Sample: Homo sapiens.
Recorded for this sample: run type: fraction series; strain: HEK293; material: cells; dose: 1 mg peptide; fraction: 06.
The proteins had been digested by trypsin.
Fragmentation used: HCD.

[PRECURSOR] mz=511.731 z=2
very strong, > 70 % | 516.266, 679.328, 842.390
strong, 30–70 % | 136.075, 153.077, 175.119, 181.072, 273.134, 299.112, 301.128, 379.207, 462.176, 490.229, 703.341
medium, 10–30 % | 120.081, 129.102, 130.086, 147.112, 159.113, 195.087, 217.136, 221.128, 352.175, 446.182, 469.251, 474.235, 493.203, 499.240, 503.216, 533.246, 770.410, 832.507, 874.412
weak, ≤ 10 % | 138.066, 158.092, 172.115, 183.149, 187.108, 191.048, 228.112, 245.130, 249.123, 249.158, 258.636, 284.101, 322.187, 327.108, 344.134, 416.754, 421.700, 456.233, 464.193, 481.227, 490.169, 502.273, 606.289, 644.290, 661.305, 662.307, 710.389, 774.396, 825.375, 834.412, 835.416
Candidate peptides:
- (carb)-HYYHGFR: high, 99%
Mods: carbamylation on the N-terminus; Elemental formula: C48H59N15O11; Calculated mass: 1021.4518 Da; Share of listed intensity explained: 54%; From protein: Mitochondrial proton/calcium exchanger protein (LETM1, O95202); Residues: 163-169; Residues whose order the peaks leave open: none
Marked peaks: y(5) = 679.328 | y(6) = 842.390 | y(4) = 516.266 | int. YH-CO = 273.134 | y(3) = 379.207 | int. YH = 301.128 | y(1) = 175.119 | immonium Y = 136.075 | a(1) = 153.077 | b(1) = 181.072 | parent-NH3(2+) = 503.216 | immonium F = 120.081 | y(4)-NH3 = 499.240 | int. HG = 195.087 | int. YYH = 464.193 | y(4)(2+) = 258.636 | y(5)-NH3 = 662.307 | b(2) = 344.134 | y(6)(2+) = 421.700 | y(1)-NH3 = 158.092 | y(2) = 322.187